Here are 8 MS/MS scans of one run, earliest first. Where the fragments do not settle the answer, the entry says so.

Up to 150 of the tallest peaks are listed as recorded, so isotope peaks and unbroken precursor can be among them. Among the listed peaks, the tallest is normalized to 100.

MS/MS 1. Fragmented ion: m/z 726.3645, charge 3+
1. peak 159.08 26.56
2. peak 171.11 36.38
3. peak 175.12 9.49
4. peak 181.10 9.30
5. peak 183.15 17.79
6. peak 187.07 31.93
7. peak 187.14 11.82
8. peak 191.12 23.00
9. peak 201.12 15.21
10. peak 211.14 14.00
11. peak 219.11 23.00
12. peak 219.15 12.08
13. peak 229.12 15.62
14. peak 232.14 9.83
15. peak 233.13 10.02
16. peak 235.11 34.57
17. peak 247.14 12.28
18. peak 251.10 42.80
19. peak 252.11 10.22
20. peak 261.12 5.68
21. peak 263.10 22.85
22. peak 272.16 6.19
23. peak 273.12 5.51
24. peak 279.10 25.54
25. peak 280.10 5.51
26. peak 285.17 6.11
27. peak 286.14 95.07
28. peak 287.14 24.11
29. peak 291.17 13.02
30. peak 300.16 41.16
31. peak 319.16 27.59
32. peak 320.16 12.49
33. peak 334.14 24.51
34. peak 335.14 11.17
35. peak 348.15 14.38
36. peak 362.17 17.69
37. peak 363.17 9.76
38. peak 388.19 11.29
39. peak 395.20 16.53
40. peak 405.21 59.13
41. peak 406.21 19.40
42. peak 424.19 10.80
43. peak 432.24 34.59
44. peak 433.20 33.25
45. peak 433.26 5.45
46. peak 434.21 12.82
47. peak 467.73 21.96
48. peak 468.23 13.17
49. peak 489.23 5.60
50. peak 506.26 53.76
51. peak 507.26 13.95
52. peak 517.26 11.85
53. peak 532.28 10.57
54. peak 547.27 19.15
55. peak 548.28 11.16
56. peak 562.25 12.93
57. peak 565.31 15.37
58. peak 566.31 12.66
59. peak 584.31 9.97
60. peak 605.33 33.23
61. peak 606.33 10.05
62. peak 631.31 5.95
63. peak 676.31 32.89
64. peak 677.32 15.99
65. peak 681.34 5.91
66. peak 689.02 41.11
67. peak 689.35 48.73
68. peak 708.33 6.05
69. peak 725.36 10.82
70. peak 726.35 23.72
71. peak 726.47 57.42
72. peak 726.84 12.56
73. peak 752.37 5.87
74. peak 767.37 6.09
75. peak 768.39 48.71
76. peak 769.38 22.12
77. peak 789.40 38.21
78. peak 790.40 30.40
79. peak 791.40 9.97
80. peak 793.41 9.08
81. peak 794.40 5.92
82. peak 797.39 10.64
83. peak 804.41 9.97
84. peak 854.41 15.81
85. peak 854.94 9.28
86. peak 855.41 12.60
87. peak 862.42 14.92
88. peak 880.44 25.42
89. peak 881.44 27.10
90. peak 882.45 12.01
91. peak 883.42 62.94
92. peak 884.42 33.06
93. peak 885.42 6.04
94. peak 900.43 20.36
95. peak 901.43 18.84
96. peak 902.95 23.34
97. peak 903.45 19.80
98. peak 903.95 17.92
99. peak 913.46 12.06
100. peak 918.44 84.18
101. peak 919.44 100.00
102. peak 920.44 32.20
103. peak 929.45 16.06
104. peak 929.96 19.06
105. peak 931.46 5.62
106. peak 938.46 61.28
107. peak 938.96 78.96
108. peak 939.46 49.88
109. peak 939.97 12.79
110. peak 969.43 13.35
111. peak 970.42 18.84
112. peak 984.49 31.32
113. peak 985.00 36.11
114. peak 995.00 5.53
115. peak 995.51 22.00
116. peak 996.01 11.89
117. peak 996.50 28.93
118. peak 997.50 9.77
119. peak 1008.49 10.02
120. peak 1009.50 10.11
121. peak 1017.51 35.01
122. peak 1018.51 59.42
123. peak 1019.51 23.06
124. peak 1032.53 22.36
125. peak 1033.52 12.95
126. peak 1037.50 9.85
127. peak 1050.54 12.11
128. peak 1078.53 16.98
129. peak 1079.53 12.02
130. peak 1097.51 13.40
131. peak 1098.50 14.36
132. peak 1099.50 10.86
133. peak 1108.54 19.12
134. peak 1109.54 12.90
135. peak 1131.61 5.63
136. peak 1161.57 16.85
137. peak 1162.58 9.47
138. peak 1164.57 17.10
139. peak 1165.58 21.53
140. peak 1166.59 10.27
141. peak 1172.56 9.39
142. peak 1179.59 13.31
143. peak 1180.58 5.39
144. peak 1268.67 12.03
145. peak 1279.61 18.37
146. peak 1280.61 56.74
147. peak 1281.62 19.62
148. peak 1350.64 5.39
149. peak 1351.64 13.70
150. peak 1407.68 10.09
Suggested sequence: DAIAGRPYSFTLDYVTNGSK as its M+2 isotope 99%
Elemental formula: C97H147N25O32
Share of listed intensity explained: 32%
Backbone bonds with an ion: 13 of 19
Protein's organism: Nematostella vectensis
Assignments: 159.08 a2, 187.07 b2, 272.16 a3, 273.12 int TNG, 285.17 int AGR, 291.17 y3, 300.16 b3, 348.15 int PYS, 388.19 y4-NH3, 405.21 y4, 406.21 y4 isotope, 433.20 y8-H2O^2+, 489.23 y5-NH3, 506.26 y5, 507.26 y5 isotope, 584.31 b6, 605.33 y6, 606.33 y6 isotope, 768.39 y7, 883.42 y8, 884.42 y8 isotope, 885.42 y8 2nd isotope, 902.95 y16^2+, 903.45 y16^2+ isotope, 903.95 y16^2+ 2nd isotope, 913.46 b9-H2O, 929.45 y17-H2O^2+, 929.96 y17-H2O^2+ isotope, 931.46 b9, 938.46 y17^2+, 938.96 y17^2+ isotope, 939.46 y17^2+ 2nd isotope, 939.97 y17^2+ 3rd isotope, 995.00 y18^2+, 995.51 y18^2+ isotope, 996.01 y18^2+ 2nd isotope, 996.50 y9, 997.50 y9 isotope, 1078.53 b10, 1079.53 b10 isotope, 1161.57 b11-H2O, 1162.58 b11-H2O isotope, 1179.59 b11, 1180.58 b11 isotope, 1407.68 b13

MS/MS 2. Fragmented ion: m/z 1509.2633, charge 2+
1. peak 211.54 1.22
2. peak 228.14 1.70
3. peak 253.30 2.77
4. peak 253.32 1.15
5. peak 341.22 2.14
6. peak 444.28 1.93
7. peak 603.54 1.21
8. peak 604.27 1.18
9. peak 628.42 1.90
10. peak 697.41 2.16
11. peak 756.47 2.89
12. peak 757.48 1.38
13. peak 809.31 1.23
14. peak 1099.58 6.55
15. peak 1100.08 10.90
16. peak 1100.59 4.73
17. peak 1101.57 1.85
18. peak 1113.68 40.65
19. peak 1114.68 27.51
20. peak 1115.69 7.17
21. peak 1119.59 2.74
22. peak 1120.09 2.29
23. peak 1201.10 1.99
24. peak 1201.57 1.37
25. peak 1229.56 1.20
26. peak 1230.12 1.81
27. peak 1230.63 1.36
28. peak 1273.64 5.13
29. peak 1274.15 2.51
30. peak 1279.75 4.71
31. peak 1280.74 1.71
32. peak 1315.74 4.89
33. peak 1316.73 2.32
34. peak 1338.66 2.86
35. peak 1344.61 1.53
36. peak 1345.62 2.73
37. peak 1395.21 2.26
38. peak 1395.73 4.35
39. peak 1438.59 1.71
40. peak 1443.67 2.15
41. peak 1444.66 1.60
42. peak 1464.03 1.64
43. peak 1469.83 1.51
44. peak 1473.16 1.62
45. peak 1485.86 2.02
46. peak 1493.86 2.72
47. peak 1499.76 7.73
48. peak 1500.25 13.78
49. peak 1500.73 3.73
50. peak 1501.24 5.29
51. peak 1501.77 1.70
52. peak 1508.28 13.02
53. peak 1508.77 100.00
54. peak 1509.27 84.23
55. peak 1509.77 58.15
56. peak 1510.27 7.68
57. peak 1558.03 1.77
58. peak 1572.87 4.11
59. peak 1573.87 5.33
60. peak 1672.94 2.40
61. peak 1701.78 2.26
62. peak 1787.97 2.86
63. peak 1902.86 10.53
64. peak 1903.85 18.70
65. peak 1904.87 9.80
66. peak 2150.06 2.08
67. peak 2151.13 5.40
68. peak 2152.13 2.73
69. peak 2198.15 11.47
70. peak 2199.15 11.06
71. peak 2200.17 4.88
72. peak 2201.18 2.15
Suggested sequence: NLIMSGYSPEHDVSGISDPFLQVQIIR as its M+2 isotope 85%; or something else 15%
Elemental formula: C134H211N35O42S
Share of listed intensity explained: 22%
Backbone bonds with an ion: 10 of 26
Protein's organism: Nematostella vectensis
Assignments: 228.14 b2, 341.22 b3, 628.42 y5, 756.47 y6, 1113.68 y9, 1114.68 y9 isotope, 1115.69 y9 2nd isotope, 1201.57 a11, 1229.56 b11, 1315.74 y11, 1316.73 y11 isotope, 1344.61 b12, 1345.62 b12 isotope, 1443.67 b13, 1485.86 y13, 1499.76 precursor-NH3^2+, 1572.87 y14, 1573.87 y14 isotope, 1902.86 b18

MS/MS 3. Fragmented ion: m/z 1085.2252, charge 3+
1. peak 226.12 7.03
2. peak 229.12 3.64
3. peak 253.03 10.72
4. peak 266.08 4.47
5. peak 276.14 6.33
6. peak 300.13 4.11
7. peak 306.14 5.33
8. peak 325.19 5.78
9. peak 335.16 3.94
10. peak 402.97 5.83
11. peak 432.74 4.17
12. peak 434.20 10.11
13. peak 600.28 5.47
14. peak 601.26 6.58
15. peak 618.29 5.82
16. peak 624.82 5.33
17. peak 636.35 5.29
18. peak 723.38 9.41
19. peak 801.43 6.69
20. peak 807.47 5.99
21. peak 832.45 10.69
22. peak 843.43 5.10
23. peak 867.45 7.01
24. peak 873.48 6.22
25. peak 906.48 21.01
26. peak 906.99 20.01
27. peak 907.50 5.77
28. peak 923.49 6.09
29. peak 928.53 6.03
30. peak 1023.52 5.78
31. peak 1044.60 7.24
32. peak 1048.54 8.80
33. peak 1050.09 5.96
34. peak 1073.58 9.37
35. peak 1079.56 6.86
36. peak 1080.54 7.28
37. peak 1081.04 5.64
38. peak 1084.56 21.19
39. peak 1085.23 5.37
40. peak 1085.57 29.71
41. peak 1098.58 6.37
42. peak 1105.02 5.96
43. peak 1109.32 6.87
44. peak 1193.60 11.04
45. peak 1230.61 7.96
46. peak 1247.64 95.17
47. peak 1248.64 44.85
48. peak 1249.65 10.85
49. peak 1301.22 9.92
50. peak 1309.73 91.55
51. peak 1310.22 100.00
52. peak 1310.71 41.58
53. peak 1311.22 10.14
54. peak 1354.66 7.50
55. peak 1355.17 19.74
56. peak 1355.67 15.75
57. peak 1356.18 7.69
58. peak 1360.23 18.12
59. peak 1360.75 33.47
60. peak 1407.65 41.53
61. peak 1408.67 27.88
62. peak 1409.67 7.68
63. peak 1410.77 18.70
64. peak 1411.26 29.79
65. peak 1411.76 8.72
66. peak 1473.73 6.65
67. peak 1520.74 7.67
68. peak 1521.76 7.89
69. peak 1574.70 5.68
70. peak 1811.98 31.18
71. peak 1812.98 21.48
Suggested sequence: TFNKIDIIVNNAAGNFLC[Carbamidomethyl]PAENLSYNAIR as its M+1 isotope 90%
Elemental formula: C144H226N40O44S
Share of listed intensity explained: 28%
Backbone bonds with an ion: 8 of 28
Protein's organism: Nematostella vectensis
Assignments: 300.13 int NNA, 335.16 a3, 636.35 y5, 723.38 y6, 832.45 b7, 923.49 b17^2+, 1044.60 b9, 1079.56 y9, 1105.02 y20^2+, 1230.61 y11-NH3, 1247.64 y11, 1248.64 y11 isotope, 1249.65 y11 2nd isotope, 1407.65 y12, 1408.67 y12 isotope, 1409.67 y12 2nd isotope, 1520.74 y13

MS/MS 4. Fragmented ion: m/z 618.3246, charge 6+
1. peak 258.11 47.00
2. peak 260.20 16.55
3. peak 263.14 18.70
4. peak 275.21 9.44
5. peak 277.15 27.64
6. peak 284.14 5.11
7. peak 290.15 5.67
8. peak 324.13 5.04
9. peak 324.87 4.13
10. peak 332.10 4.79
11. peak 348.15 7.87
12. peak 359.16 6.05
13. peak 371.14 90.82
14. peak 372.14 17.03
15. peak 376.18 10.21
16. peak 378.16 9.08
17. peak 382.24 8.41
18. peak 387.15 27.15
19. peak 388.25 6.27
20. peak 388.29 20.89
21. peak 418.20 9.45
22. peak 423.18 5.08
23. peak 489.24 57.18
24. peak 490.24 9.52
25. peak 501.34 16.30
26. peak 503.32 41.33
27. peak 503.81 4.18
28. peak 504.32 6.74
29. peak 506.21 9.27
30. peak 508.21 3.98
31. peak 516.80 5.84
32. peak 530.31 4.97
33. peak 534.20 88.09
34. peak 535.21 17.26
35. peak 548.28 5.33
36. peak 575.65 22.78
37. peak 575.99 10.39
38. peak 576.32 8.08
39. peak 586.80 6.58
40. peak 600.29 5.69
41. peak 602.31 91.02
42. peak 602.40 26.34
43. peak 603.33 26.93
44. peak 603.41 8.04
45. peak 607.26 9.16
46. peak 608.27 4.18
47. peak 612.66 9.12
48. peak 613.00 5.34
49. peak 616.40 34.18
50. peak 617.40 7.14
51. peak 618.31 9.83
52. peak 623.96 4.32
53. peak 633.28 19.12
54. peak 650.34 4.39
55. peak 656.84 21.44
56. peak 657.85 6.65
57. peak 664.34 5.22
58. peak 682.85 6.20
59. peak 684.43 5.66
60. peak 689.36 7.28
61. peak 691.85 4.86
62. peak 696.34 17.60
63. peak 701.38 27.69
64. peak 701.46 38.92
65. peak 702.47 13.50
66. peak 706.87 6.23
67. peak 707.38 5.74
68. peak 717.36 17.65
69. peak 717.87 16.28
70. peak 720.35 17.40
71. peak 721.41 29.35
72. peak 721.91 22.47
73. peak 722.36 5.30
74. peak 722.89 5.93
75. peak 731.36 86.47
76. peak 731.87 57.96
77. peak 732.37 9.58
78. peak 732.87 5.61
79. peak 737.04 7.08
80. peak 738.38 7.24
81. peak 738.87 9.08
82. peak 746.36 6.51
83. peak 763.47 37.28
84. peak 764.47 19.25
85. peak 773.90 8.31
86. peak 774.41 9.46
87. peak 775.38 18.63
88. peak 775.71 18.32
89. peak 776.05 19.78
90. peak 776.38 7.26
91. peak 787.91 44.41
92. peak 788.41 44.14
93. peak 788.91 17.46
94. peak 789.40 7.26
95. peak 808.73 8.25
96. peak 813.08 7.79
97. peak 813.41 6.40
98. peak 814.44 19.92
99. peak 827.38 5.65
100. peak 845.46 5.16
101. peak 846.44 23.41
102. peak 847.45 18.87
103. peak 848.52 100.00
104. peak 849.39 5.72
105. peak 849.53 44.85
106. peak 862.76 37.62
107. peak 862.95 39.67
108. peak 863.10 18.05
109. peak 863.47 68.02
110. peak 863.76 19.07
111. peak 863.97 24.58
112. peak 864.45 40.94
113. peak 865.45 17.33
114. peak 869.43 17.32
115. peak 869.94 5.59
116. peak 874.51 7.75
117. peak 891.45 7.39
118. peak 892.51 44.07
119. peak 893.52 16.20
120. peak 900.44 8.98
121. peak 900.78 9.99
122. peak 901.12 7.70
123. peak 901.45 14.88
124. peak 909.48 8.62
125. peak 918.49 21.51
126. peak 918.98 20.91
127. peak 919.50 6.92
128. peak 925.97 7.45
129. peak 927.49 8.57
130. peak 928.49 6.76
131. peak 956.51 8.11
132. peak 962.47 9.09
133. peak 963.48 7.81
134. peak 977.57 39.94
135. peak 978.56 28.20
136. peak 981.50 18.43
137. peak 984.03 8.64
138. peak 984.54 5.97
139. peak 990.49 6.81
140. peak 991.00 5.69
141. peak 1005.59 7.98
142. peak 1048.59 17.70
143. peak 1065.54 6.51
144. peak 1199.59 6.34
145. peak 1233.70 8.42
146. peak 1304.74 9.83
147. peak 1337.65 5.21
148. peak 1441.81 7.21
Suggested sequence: YVDQGGNKRPGAFAIYLEPWHADILEFLDLKK as its M+1 isotope 99%
Elemental formula: C174H259N43O47
Share of listed intensity explained: 36%
Backbone bonds with an ion: 20 of 31
Protein's organism: Nematostella vectensis
Assignments: 263.14 b2, 275.21 y2, 290.15 int AFA, 324.13 int HAD, 376.18 int FLD, 378.16 b3, 382.24 y6^2+, 388.29 y3, 503.32 y4, 504.32 y4 isotope, 575.65 y14^3+, 575.99 y14^3+ isotope, 586.80 b11^2+, 607.26 int PWHAD, 608.27 int PWHAD isotope, 616.40 y5, 617.40 y5 isotope, 721.41 y12^2+, 722.36 b14-H2O^2+, 731.36 b14^2+, 731.87 b14^2+ isotope, 732.37 b14^2+ 2nd isotope, 732.87 b14^2+ 3rd isotope, 763.47 y6, 764.47 y6 isotope, 787.91 b15^2+, 788.41 b15^2+ isotope, 788.91 b15^2+ 2nd isotope, 814.44 y13^2+, 862.76 b23^3+, 863.10 b23^3+ isotope, 869.43 b16^2+, 869.94 b16^2+ isotope, 874.51 y7-H2O, 892.51 y7, 893.52 y7 isotope, 900.44 b24^3+, 900.78 b24^3+ isotope, 901.12 b24^3+ 2nd isotope, 901.45 b24^3+ 3rd isotope, 918.49 y15-H2O^2+, 918.98 y15-H2O^2+ isotope, 925.97 b17^2+, 927.49 y15^2+, 981.50 b18-H2O^2+, 984.03 y16^2+, 984.54 y16^2+ isotope, 990.49 b18^2+, 1005.59 y8, 1233.70 y10, 1304.74 y11, 1441.81 y12

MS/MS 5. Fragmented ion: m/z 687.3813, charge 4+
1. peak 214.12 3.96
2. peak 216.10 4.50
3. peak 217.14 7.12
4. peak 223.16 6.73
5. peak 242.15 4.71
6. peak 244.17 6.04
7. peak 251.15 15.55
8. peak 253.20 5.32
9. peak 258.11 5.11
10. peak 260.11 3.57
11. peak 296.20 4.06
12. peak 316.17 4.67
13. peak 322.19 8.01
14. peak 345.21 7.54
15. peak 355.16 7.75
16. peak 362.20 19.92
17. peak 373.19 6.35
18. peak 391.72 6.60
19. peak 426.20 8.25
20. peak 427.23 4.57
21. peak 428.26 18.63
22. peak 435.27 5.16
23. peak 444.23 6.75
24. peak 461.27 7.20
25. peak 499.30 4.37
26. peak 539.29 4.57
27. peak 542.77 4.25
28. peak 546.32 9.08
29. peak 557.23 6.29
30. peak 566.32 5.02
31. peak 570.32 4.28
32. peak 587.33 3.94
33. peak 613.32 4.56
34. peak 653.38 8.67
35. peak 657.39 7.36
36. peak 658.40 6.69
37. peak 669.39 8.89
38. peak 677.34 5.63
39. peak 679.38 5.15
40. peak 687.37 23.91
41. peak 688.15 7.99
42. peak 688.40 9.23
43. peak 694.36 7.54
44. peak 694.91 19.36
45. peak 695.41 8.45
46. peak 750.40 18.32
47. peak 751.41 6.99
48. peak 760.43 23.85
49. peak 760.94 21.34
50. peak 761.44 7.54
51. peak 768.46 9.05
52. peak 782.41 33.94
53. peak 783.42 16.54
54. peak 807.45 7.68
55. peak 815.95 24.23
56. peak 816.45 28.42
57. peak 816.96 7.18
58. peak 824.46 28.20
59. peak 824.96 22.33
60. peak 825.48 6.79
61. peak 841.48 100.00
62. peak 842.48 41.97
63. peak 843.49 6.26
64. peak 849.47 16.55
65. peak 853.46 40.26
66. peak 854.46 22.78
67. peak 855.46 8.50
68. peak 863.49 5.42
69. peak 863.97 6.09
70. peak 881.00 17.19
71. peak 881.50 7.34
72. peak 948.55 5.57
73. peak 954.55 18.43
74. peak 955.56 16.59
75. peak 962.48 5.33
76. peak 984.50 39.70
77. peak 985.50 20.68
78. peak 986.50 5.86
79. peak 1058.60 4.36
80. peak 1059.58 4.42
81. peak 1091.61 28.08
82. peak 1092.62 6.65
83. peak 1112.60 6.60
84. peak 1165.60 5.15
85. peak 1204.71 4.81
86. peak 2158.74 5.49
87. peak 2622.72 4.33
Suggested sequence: KWLPAGEAMLQMIAIHLPSPVVSQK as its M+2 isotope 99%
Elemental formula: C126H206N32O32S2
Share of listed intensity explained: 76%
Backbone bonds with an ion: 15 of 24
Protein's organism: Nematostella vectensis
Assignments: 216.10 int SQ, 223.16 int IH-CO, 242.15 int LQ, 251.15 int IH, 258.11 int AGE, 260.11 int QM, 296.20 int PVV, 316.17 int AML, 322.19 int AIH, 355.16 int PAGE, 362.20 y3, 373.19 int MLQ, 391.72 b7^2+, 426.20 int PAGEA, 427.23 b8^2+, 428.26 b3, 435.27 int IAIH, 444.23 int AMLQ, 461.27 y4, 546.32 y10^2+, 613.32 b11^2+, 653.38 b6, 657.39 y6, 658.40 y6 isotope, 694.91 y13^2+, 695.41 y13^2+ isotope, 760.43 y14^2+, 760.94 y14^2+ isotope, 761.44 y14^2+ 2nd isotope, 782.41 b7, 783.42 b7 isotope, 815.95 y15-NH3^2+, 816.45 y15-NH3^2+ isotope, 816.96 y15-NH3^2+ 2nd isotope, 824.46 y15^2+, 824.96 y15^2+ isotope, 841.48 y8, 842.48 y8 isotope, 843.49 y8 2nd isotope, 853.46 b8, 854.46 b8 isotope, 855.46 b8 2nd isotope, 881.00 y16^2+, 881.50 y16^2+ isotope, 954.55 y9, 955.56 y9 isotope, 984.50 b9, 985.50 b9 isotope, 986.50 b9 2nd isotope, 1091.61 y10, 1092.62 y10 isotope, 1204.71 y11

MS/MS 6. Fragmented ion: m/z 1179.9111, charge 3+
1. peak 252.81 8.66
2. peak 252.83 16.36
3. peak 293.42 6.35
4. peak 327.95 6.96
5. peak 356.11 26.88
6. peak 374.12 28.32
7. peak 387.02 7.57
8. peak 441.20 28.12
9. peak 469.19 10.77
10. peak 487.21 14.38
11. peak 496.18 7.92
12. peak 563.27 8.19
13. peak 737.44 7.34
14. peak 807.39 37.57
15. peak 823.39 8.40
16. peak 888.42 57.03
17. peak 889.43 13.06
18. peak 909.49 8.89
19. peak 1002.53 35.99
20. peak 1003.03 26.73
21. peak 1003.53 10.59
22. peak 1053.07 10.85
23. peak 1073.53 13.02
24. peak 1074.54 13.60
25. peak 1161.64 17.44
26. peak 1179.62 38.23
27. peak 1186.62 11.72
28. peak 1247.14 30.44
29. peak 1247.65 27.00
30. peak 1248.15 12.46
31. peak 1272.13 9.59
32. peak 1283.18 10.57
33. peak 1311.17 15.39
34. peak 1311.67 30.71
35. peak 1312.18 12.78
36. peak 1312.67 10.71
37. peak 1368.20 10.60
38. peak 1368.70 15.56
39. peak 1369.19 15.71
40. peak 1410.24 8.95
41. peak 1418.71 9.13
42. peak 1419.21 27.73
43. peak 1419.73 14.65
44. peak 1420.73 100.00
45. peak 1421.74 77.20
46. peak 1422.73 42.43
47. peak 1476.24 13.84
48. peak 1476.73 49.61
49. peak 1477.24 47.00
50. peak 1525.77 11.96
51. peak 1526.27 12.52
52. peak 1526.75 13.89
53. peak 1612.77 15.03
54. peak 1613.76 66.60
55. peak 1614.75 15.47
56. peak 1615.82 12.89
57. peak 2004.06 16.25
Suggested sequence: EEDIVDTNGAGDAFVGGYLSQLVLGKPVEEC[Carbamidomethyl]VR as its M+1 isotope 85%; or something else 15%
Elemental formula: C153H242N40O54S
Share of listed intensity explained: 47%
Backbone bonds with an ion: 12 of 32
Protein's organism: Nematostella vectensis
Assignments: 356.11 b3-H2O, 374.12 b3, 469.19 b4-H2O, 487.21 b4, 563.27 y4, 888.42 y7, 889.43 y7 isotope, 1002.53 y18^2+, 1003.03 y18^2+ isotope, 1003.53 y18^2+ 2nd isotope, 1073.53 y9, 1074.54 y9 isotope, 1186.62 y10, 1247.14 y23^2+, 1247.65 y23^2+ isotope, 1248.15 y23^2+ 2nd isotope, 1311.17 y25^2+, 1311.67 y25^2+ isotope, 1312.18 y25^2+ 2nd isotope, 1312.67 y25^2+ 3rd isotope, 1368.20 y26^2+, 1368.70 y26^2+ isotope, 1418.71 y27^2+, 1419.21 y27^2+ isotope, 1476.24 y28^2+, 1476.73 y28^2+ isotope, 1525.77 y29^2+, 1526.27 y29^2+ isotope, 2004.06 y18

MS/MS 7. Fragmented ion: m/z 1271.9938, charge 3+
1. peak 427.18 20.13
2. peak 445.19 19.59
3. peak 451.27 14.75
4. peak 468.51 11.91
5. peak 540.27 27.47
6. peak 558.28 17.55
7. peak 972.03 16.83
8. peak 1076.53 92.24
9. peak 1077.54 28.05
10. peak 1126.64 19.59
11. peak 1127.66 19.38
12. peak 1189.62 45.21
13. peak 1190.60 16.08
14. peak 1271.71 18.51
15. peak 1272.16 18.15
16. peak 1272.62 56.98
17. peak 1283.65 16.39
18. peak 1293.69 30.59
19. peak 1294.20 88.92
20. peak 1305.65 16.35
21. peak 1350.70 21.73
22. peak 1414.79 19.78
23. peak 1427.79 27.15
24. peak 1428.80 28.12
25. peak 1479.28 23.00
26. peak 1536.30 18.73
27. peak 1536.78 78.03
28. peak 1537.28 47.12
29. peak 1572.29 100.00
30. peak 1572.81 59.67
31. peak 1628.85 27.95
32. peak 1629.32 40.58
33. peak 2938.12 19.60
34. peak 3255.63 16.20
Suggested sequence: ELDSLLADEQ[Deamidated]LSSC[Carbamidomethyl]PVLILGNKIDIPGAVGEDYIR 75%; or ELDSLLADEQLSSC[Carbamidomethyl]PVLILGNKIDIPGAVGEDYIR as its M+1 isotope 5%; or something else 20%
Deamidation and a 13C precursor both add about 1 Da.
Protein's organism: Nematostella vectensis
Assignments (first sequence): 427.18 b4-H2O, 445.19 b4, 451.27 y3, 540.27 b5-H2O, 558.28 b5, 972.03 y18^2+, 1076.53 y10, 1077.54 y10 isotope, 1126.64 y21^2+, 1189.62 y11, 1190.60 b22-NH3^2+, 1293.69 y24^2+, 1294.20 y24^2+ isotope, 1479.28 y27^2+, 1536.78 y28^2+, 1537.28 y28^2+ isotope, 1572.29 y29^2+, 1628.85 y30^2+

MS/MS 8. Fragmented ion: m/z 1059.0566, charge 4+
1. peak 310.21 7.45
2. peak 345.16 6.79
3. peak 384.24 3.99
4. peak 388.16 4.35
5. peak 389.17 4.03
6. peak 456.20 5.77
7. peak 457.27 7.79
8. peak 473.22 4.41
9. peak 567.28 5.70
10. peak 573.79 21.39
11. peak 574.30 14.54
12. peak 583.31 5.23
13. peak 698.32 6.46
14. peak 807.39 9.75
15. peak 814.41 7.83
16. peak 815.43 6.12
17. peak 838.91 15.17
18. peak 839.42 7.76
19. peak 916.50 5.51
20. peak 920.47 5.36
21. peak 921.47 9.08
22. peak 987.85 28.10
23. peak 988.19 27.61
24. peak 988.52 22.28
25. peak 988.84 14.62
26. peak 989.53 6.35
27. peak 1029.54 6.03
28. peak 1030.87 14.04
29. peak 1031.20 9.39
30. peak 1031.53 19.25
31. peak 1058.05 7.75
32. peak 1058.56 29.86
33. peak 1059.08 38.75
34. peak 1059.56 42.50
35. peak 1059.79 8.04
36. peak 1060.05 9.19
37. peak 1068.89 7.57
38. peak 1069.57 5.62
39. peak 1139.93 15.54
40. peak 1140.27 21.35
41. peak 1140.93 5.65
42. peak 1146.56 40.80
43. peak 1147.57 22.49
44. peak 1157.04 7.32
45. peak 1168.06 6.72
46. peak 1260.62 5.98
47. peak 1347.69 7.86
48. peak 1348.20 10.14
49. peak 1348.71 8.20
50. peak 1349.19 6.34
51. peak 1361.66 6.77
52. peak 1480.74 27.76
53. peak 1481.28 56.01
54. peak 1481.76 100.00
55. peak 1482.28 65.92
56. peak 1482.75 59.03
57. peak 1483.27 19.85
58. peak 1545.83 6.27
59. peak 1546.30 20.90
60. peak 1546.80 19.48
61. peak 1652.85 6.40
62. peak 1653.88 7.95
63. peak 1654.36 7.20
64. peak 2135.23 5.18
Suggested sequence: VLEQNMVLTIEPGIYFIRPVLEPAFTNPEISHFFNR as its M+2 isotope 90%
Elemental formula: C198H300N48O53S
Share of listed intensity explained: 40%
Backbone bonds with an ion: 11 of 35
Protein's organism: Nematostella vectensis
Assignments: 310.21 int PVL, 345.16 int NMV, 473.22 int QNMV, 567.28 b5-NH3, 573.79 y9^2+, 698.32 b6-NH3, 807.39 y6, 814.41 b7, 838.91 y14^2+, 839.42 y14^2+ isotope, 920.47 y7, 921.47 y7 isotope, 987.85 y25^3+, 988.19 y25^3+ isotope, 988.52 y25^3+ 2nd isotope, 1030.87 y26^3+, 1031.20 y26^3+ isotope, 1031.53 y26^3+ 2nd isotope, 1139.93 y29^3+, 1140.27 y29^3+ isotope, 1146.56 y9, 1147.57 y9 isotope, 1260.62 y10, 1347.69 y22^2+, 1361.66 y11, 1481.28 y25^2+, 1652.85 y28^2+

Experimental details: Source species: Nematostella vectensis. The proteins were cleaved with trypsin. Spectra from Q Exactive, fragmentation method HCD.